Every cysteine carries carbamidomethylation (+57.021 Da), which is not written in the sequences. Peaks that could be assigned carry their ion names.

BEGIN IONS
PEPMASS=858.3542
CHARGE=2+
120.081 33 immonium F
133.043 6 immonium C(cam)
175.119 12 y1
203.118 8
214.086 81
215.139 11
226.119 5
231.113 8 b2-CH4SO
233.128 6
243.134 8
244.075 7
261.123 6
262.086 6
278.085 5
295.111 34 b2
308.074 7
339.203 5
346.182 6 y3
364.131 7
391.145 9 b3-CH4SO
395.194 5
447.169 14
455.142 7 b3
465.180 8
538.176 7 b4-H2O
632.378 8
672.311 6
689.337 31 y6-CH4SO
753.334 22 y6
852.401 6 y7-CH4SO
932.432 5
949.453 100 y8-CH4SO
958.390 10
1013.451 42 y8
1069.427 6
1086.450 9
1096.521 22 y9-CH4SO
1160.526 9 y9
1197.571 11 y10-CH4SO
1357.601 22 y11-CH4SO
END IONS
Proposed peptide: FM[Oxidation]CTFPYPYM[Oxidation]NGR
P(correct): 99%
Other possibilities: none close
Precursor mass error: -0.2 ppm | Explained intensity: 62% | Bonds covered: 7 of 12 | Neutral mass: 1714.694 Da | Residues the ladder does not order: F1-M2, P6-Y7, P8-M10, N11-G12

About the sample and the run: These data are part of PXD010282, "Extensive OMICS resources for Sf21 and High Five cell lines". Species listed for the study: Spodoptera frugiperda and Trichoplusia ni. Sample details: strain: Sf21; material: cells; extract: tryptic peptides, high pH reversed-phase prefractionated; method: MaxQuant Andromeda peak list, HCD FTMS. Digestion: trypsin. Charge deconvolution was applied to those fragments whose charge was readable.